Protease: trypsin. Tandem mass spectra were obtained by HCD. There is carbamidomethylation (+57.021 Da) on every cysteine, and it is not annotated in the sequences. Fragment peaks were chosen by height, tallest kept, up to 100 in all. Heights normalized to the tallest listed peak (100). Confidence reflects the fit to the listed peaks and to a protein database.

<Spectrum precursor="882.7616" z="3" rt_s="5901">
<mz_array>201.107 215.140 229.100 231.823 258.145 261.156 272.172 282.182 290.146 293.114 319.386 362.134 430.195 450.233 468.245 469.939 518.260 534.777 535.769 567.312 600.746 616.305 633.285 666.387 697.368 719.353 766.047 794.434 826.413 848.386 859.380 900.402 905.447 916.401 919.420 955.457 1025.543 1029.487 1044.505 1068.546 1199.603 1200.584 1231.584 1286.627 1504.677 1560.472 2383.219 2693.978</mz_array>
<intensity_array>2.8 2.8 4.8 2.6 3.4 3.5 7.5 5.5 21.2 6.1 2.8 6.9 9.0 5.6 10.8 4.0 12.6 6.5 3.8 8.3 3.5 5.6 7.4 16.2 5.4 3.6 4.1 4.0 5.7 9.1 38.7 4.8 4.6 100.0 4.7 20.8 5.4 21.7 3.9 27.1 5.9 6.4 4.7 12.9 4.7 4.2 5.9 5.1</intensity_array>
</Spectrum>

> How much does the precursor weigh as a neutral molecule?
The value is 2645.263 Da, the product of (m/z − 1.00728) and 3.

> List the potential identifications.
PALADVVCEIYESGLLGPEDLDDR
Confidence: 0.99

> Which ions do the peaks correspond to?
mz,ion
290.15,y(2)
518.26,y(4)
633.29,y(5)
859.38,y(7)
430.20,y(7)^2+
916.40,y(8)
1029.49,y(9)
1199.60,y(11)
1286.63,y(12)
282.18,b(3)
468.25,b(5)
567.31,b(6)
666.39,b(7)
826.41,b(8)
955.46,b(9)
1068.55,b(10)
450.23,b(5)-H2O
258.15,int SGL
293.11,int YE

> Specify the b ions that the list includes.
b3, b5, b6, b7, b8, b9 and b10.

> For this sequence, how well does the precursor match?
That is an error of +3.7 ppm, since the calculated m/z is 882.7583.

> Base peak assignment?
The ion at m/z 916.401 is y(8), corresponding to the last 8 residues (GPEDLDDR), charge 1+.

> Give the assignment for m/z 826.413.
m/z 826.413 is identified as b(8), representing the first 8 residues (PALADVVC), charge 1+.